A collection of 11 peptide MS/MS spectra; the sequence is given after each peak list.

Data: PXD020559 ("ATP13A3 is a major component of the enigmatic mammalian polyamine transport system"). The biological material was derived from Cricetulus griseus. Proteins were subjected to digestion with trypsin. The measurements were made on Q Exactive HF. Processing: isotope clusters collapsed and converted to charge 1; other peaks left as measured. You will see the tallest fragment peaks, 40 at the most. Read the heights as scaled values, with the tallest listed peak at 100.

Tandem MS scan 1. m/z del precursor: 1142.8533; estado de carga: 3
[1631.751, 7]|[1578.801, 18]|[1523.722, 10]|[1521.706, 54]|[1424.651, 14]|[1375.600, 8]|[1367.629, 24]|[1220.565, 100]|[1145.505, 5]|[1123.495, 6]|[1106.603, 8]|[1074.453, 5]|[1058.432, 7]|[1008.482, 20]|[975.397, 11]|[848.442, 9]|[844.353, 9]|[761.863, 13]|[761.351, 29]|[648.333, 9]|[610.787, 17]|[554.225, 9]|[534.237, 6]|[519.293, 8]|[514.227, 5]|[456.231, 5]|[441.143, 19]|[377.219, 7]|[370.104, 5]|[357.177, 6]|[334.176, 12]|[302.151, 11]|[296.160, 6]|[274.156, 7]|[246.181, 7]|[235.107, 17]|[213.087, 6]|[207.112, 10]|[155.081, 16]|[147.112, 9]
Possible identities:
1) AYVMESMTYLTAGMLDQPGFPDC(cam)SIEAAMVK, 90%
Peak identities: 147.112 [y1], 155.081 [internal-PG], 207.112 [a2], 213.087 [internal-PD], 235.107 [b2], 246.181 [y2], 302.151 [internal-GML], 334.176 [b3], 357.177 [internal-LDQ], 377.219 [y3], 514.227 [internal-PGFPD], 519.293 [y5], 610.787 [y11(2+)], 648.333 [y6], 761.351 [y14(2+)], 848.442 [y8], 1008.482 [y9], 1058.432 [b9-H2O], 1123.495 [y10], 1220.565 [y11], 1367.629 [y12], 1424.651 [y13], 1521.706 [y14], 1631.751 [y15-H2O]

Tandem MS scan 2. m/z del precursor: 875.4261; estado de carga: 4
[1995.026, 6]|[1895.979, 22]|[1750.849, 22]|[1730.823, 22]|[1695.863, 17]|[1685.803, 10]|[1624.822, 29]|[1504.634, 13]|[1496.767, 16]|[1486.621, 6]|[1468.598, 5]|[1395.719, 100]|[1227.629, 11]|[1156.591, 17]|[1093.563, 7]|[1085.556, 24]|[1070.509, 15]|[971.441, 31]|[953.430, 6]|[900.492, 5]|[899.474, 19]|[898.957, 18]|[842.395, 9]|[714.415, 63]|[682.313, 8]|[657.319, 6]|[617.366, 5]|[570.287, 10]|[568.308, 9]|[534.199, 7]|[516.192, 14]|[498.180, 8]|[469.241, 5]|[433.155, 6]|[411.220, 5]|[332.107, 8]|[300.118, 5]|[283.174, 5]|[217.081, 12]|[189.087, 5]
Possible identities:
1) SEDTTPGKDATSGQEVVTAGATPAAAGEGQPPSTGKK, 90%
Peak identities: 189.087 [a2], 217.081 [b2], 283.174 [internal-PGK], 332.107 [b3], 433.155 [b4], 469.241 [internal-PGKDA], 516.192 [b5-H2O], 534.199 [b5], 568.308 [internal-PPSTGK], 570.287 [y12-NH3(2+)], 714.415 [y7], 898.957 [y20(2+)], 1085.556 [y11], 1156.591 [y12], 1227.629 [y13], 1395.719 [y15], 1486.621 [b15-H2O], 1496.767 [y16], 1504.634 [b15], 1624.822 [y18], 1695.863 [y19], 1895.979 [y21]

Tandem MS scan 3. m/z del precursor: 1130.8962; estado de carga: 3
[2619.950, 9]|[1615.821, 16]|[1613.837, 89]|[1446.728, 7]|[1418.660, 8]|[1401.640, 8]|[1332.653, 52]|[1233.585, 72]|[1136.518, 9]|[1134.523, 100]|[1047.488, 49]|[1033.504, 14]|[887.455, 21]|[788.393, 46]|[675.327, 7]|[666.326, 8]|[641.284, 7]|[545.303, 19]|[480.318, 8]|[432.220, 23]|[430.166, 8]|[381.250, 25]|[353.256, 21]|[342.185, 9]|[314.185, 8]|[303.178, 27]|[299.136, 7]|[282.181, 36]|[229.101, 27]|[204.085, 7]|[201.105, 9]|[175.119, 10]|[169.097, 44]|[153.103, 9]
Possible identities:
1) IGEGMLADFVSQTSPMIPAIVVSC(cam)VNEIEQR, 90%
Peak identities: 153.103 [b2-H2O], 169.097 [internal-PA], 175.119 [y1], 201.105 [internal-PM-CO], 229.101 [internal-PM], 282.181 [internal-IPA], 303.178 [y2], 342.185 [internal-PMI], 381.250 [internal-PAIV], 432.220 [y3], 480.318 [internal-PAIVV], 545.303 [y4], 788.393 [y6], 887.455 [y7], 1033.504 [b10], 1047.488 [y8], 1134.523 [y9], 1233.585 [y10], 1332.653 [y11], 1418.660 [b14-H2O], 1613.837 [y14]

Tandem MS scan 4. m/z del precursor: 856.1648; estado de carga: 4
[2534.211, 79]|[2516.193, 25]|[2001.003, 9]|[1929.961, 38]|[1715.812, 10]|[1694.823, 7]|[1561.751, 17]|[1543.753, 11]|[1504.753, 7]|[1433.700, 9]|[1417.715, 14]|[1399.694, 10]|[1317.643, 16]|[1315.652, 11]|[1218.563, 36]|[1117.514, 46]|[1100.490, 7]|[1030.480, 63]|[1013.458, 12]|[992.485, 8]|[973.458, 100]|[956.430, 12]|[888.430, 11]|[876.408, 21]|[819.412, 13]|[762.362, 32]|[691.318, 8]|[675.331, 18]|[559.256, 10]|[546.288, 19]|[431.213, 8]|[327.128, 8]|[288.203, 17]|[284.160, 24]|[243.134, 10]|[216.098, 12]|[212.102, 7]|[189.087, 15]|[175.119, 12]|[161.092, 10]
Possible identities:
1) TSLEESQLPQEAQHKPTAEVTSGPNSEEEIR, 99%
Peak identities: 161.092 [a2], 175.119 [y1], 189.087 [b2], 212.102 [internal-PN], 216.098 [internal-SQ], 243.134 [internal-LE], 284.160 [b3-H2O], 288.203 [y2], 431.213 [b4], 546.288 [y4], 559.256 [y10(2+)], 675.331 [y5], 691.318 [internal-PQEAQH], 762.362 [y6], 876.408 [y7], 888.430 [b8], 956.430 [y8-NH3], 973.458 [y8], 1013.458 [y9-NH3], 1030.480 [y9], 1100.490 [y10-NH3], 1117.514 [y10], 1218.563 [y11], 1715.812 [y16], 2516.193 [y23-H2O], 2534.211 [y23]

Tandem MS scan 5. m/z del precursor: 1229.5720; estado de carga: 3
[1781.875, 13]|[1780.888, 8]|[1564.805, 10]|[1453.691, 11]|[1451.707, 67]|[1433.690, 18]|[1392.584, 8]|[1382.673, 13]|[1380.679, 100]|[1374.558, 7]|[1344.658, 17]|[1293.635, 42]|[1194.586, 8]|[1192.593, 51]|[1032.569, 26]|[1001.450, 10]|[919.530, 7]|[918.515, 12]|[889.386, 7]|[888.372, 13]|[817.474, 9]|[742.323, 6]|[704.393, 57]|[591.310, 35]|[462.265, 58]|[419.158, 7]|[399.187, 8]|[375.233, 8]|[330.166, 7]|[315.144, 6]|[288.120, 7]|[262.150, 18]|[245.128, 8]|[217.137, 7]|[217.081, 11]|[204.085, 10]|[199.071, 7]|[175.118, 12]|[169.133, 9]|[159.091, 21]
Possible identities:
1) IMSEAGSETLEDEWQSISEIASTC(cam)NTILESLSR, 99%
Peak identities: 159.091 [W immonium], 175.118 [y1], 199.071 [internal-SE-H2O], 217.081 [internal-SE], 217.137 [a2], 245.128 [b2], 262.150 [y2], 288.120 [internal-SEA], 315.144 [internal-WQ], 330.166 [internal-ISE], 375.233 [y3], 419.158 [internal-MSEA], 462.265 [y4], 591.310 [y5], 704.393 [y6], 817.474 [y7], 888.372 [b9-H2O], 918.515 [y8], 1001.450 [b10-H2O], 1032.569 [y9], 1192.593 [y10], 1293.635 [y11], 1374.558 [b13-H2O], 1380.679 [y12], 1382.673 [y24-NH3(2+)], 1392.584 [b13], 1433.690 [y13-H2O], 1451.707 [y13], 1564.805 [y14], 1780.888 [y16]

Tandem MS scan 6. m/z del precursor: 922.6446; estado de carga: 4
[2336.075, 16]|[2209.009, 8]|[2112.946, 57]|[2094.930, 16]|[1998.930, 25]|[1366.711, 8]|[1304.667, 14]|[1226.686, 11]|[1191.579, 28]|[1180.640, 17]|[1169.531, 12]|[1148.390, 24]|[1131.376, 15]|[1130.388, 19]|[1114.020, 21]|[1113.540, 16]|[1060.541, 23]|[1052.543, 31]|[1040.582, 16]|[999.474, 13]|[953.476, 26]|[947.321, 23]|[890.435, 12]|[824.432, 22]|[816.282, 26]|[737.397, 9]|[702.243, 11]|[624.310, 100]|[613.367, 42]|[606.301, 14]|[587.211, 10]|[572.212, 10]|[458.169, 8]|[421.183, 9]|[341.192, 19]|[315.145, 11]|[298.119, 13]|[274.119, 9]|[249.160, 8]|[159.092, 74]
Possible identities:
1) NPC(cam)AEEDMNSWQIDSNEGDEWKVESLPGEHGK, 90%
Peak identities: 159.092 [W immonium], 274.119 [internal-SW], 315.145 [internal-WQ], 341.192 [y3], 421.183 [internal-PGEH], 458.169 [internal-PC(cam)AE], 572.212 [b5], 587.211 [internal-PC(cam)AEE], 606.301 [y6-H2O], 624.310 [y6], 702.243 [internal-PC(cam)AEED], 737.397 [y7], 816.282 [b7], 824.432 [y8], 947.321 [b8], 953.476 [y9], 999.474 [y18(2+)], 1052.543 [y10], 1113.540 [y20(2+)], 1130.388 [b10-H2O], 1131.376 [b10-NH3], 1148.390 [b10], 1180.640 [y11], 1366.711 [y12], 2094.930 [y19-H2O], 2112.946 [y19], 2209.009 [y20-NH3], 2336.075 [y21-H2O]

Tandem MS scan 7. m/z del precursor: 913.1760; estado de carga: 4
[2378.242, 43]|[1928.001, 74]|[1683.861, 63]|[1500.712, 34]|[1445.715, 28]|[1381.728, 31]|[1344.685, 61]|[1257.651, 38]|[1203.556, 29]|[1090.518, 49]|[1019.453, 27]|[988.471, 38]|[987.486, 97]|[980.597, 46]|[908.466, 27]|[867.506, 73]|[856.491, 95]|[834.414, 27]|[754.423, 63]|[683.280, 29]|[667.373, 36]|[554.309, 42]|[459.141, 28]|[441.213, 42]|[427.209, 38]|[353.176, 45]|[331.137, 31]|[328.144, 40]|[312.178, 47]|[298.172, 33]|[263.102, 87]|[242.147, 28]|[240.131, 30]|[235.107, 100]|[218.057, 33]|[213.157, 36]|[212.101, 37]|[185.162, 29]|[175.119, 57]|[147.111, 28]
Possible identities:
1) NDNDPNC(cam)TYEGDNNVLLQQTSNYLLSLLEHR, 90%
Peak identities: 175.119 [y1], 312.178 [y2], 441.213 [y3], 459.141 [b4], 554.309 [y4], 754.423 [y6], 867.506 [y7], 980.597 [y8], 1683.861 [y14-H2O]

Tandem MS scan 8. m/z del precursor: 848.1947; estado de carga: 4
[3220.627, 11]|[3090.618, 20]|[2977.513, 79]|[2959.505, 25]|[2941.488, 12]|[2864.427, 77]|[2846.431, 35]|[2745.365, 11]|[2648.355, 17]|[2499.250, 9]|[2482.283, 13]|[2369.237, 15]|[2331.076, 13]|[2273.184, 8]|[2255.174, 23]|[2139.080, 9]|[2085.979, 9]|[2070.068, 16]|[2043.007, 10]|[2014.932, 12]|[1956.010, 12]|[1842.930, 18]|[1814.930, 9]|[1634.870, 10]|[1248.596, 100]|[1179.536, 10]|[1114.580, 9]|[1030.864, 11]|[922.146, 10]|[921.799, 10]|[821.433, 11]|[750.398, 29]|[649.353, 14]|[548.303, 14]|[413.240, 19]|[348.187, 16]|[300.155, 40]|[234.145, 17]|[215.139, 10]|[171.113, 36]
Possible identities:
1) GLEILTDMSRPVQLSDRETLLNSATTSLNSK, 99%
Peak identities: 171.113 [b2], 215.139 [internal-LT], 234.145 [y2], 300.155 [b3], 348.187 [y3], 413.240 [b4], 548.303 [y5], 649.353 [y6], 750.398 [y7], 821.433 [y8], 921.799 [y25(3+)], 1030.864 [y28(3+)], 1634.870 [y15], 2255.174 [b20], 2482.283 [b22], 2648.355 [y24], 2745.365 [y25-H2O], 2846.431 [y26-H2O], 2864.427 [y26], 2959.505 [y27-H2O], 2977.513 [y27], 3090.618 [y28]

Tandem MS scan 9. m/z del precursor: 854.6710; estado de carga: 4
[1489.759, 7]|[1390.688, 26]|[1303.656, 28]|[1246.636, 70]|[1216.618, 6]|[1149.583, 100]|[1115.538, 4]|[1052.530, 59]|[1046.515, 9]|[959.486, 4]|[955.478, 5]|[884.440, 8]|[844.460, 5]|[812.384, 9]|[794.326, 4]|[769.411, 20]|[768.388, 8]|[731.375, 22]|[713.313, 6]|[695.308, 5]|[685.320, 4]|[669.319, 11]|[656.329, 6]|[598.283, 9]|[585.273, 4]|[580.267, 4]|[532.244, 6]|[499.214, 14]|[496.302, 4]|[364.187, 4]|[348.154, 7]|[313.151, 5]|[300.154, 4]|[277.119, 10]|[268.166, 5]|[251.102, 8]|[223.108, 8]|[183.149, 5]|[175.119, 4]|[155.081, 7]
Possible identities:
1) SYIEGYVPSQADVAVFEAVSGPPPADLC(cam)HALR, 99%
Peak identities: 155.081 [internal-GP], 175.119 [y1], 223.108 [a2], 251.102 [b2], 277.119 [internal-FE], 300.154 [internal-IEG], 313.151 [internal-PSQ], 348.154 [internal-FEA], 364.187 [b3], 496.302 [y4], 499.214 [internal-PSQAD], 532.244 [b5-H2O], 598.283 [internal-PSQADV], 656.329 [y5], 685.320 [a6], 695.308 [b6-H2O], 713.313 [b6], 769.411 [y6], 812.384 [b7], 884.440 [y7], 955.478 [y8], 959.486 [y18-H2O(2+)], 1052.530 [y9], 1149.583 [y10], 1246.636 [y11], 1303.656 [y12], 1390.688 [y13], 1489.759 [y14]

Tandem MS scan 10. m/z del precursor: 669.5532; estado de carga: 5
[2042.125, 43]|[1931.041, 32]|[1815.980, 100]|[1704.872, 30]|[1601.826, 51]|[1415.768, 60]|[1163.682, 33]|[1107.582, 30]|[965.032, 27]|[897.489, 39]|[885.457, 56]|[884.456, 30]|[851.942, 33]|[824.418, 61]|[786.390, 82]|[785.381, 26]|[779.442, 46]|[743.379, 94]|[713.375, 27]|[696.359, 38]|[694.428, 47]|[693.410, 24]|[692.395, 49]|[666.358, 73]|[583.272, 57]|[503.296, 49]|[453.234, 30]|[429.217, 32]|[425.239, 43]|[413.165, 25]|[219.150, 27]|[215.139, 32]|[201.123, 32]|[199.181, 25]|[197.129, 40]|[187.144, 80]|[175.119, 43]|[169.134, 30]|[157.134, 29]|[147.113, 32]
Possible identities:
1) LPEADGIQYPSMLLLTADHDDRVVPLHSLK, 90%
Peak identities: 147.113 [y1], 413.165 [internal-PEAD], 429.217 [internal-PSML], 583.272 [b6], 694.428 [y6], 696.359 [b7], 824.418 [b8], 851.942 [y15(2+)], 965.032 [y17(2+)], 1163.682 [y10], 1415.768 [y12], 1601.826 [y14], 1815.980 [y16], 2042.125 [y18]

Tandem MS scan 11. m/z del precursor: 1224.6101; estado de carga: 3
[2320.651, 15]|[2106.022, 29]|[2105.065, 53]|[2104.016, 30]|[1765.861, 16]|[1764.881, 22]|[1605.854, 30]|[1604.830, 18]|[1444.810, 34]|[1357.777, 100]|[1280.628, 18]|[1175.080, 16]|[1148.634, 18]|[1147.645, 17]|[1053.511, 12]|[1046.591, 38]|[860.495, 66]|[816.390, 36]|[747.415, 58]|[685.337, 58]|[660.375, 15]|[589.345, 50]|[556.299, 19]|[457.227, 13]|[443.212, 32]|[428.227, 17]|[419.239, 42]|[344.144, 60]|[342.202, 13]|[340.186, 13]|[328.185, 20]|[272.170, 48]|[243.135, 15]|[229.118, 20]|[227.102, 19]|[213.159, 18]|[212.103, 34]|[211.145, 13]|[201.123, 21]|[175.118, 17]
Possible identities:
1) DLDVLEMPSIPNPFPELC(cam)C(cam)SPLTSVLSAGLFPR, 99%
Peak identities: 175.118 [y1], 201.123 [a2], 211.145 [internal-IP], 212.103 [internal-PN], 213.159 [internal-VL], 227.102 [internal-PE], 229.118 [b2], 243.135 [internal-LE], 272.170 [y2], 328.185 [internal-LDV], 340.186 [internal-PEL], 342.202 [internal-VLE], 344.144 [b3], 419.239 [y3], 443.212 [b4], 457.227 [internal-DVLE], 556.299 [b5], 589.345 [y5], 660.375 [y6], 685.337 [b6], 747.415 [y7], 816.390 [b7], 860.495 [y8], 1046.591 [y10], 1147.645 [y11], 1357.777 [y13], 1444.810 [y14], 1604.830 [y15], 1764.881 [y16]